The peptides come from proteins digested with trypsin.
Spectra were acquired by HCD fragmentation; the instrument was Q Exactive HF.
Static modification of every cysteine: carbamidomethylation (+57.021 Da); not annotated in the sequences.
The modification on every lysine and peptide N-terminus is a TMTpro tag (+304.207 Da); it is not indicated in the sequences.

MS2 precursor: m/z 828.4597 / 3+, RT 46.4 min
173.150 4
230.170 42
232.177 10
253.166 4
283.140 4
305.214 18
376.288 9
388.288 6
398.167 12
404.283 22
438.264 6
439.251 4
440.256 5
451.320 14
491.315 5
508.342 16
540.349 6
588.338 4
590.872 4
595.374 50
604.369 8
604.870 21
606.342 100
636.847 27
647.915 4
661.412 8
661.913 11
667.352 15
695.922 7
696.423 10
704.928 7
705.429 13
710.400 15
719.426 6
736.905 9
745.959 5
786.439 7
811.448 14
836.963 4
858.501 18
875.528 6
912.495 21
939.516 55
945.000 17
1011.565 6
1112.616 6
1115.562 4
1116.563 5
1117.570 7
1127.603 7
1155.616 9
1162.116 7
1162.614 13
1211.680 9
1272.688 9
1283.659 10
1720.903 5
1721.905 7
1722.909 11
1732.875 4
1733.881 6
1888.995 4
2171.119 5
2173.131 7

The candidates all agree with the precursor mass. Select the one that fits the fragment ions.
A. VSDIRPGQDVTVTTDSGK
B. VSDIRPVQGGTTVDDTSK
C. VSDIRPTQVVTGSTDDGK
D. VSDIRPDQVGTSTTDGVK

A

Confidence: 0.99
Peaks accounted for: PGQ internal = 283.140, tag ion = 305.214, a1 = 376.288, PGQD internal = 398.167, b1 = 404.283, b5++ = 438.264, y1 = 451.320, b2 = 491.315, y2 = 508.342, y3 = 595.374, b3 = 606.342, b9++ = 636.847, y4 = 710.400, b4 = 719.426, b11++ = 736.905, b12++ = 786.439, y5 = 811.448, b13++ = 836.963, b5-NH3 = 858.501, b5 = 875.528, y6 = 912.495, y15++ = 939.516, b15++ = 945.000, y7 = 1011.565, y8 = 1112.616, y9 = 1211.680, b9 = 1272.688, b15 = 1888.995